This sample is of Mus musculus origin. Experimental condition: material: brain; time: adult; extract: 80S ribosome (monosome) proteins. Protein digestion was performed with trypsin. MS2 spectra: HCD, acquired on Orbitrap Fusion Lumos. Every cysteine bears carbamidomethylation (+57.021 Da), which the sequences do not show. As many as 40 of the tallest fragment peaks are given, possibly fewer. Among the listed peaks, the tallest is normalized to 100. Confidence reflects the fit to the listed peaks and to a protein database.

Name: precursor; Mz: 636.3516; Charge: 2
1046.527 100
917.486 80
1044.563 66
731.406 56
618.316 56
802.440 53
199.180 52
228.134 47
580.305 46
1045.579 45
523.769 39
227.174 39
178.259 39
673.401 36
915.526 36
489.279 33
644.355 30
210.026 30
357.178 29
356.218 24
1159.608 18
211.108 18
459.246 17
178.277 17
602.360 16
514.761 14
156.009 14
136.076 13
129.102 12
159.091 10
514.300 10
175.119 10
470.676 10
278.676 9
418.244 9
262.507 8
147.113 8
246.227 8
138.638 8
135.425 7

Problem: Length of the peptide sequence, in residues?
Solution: 12 residues long.

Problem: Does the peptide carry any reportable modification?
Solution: The answer is no.

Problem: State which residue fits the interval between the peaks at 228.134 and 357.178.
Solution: The difference is 129.044, which corresponds to glutamate (E), residue mass 129.043.

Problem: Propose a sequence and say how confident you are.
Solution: VQELEAALATAR
Reliability: confident

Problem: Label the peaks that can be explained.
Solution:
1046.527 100 ?
917.486 80 ?
1044.563 66 y10
731.406 56 ?
618.316 56 ?
802.440 53 y8
199.180 52 ?
228.134 47 b2
580.305 46 ?
1045.579 45 ?
523.769 39 ?
227.174 39 ?
178.259 39 ?
673.401 36 y7
915.526 36 y9
489.279 33 ?
644.355 30 ?
210.026 30 ?
357.178 29 b3
356.218 24 ?
1159.608 18 ?
211.108 18 b2-NH3
459.246 17 ?
178.277 17 ?
602.360 16 y6
514.761 14 ?
156.009 14 ?
136.076 13 ?
129.102 12 ?
159.091 10 ?
514.300 10 y5-NH3
175.119 10 y1
470.676 10 ?
278.676 9 ?
418.244 9 y4
262.507 8 ?
147.113 8 ?
246.227 8 ?
138.638 8 ?
135.425 7 ?
Apparently also in the isolation window: ILEWIEGKER [z=2] - b2 227.174, b3 356.218, y4 489.279, y5 618.316, y6 731.406, y7 917.486, y8 1046.527, y9 1159.608